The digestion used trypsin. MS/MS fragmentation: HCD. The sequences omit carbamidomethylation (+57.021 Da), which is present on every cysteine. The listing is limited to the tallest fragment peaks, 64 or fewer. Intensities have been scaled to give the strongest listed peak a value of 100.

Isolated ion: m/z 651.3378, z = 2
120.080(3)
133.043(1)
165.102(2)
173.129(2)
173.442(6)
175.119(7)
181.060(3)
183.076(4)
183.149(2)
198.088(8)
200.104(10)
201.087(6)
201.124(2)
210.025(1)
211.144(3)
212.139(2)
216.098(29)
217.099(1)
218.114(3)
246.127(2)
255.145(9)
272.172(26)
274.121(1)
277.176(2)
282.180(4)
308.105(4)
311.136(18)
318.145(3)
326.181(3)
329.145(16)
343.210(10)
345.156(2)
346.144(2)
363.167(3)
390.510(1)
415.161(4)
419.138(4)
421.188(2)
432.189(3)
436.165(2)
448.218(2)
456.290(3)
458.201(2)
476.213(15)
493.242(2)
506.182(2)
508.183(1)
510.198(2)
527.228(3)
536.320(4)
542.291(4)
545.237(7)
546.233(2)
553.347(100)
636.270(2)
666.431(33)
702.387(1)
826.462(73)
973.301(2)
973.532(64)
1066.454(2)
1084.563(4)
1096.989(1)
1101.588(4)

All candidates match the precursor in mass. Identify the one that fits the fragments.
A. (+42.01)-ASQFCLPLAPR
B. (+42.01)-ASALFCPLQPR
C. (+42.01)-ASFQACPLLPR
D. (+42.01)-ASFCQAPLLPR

A fits best. b and y ions matched: 13 for A, 4 for B, 6 for C and 6 for D.

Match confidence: confident
Ions assigned:
175.119  y1
272.172  y2
343.210  y3
456.290  y4
553.347  y5
277.176  y5^2
666.431  y6
826.462  y7
973.532  y8
1101.588  y9
201.087  b2
329.145  b3
476.213  b4
255.145  y2-17
326.181  y3-17
536.320  y5-17
1084.563  y9-17
183.076  b2-18
311.136  b3-18
458.201  b4-18
448.218  a4
183.149  internal-LP-28
198.088  internal-SQ-18
211.144  internal-LP
216.098  internal-SQ
246.127  internal-CL-28
274.121  internal-CL
282.180  internal-PLA
308.105  internal-FC
345.156  internal-SQF-18
363.167  internal-SQF
421.188  internal-FCL
436.165  internal-QFC
120.080  Imm-F
133.043  Imm-C(cam)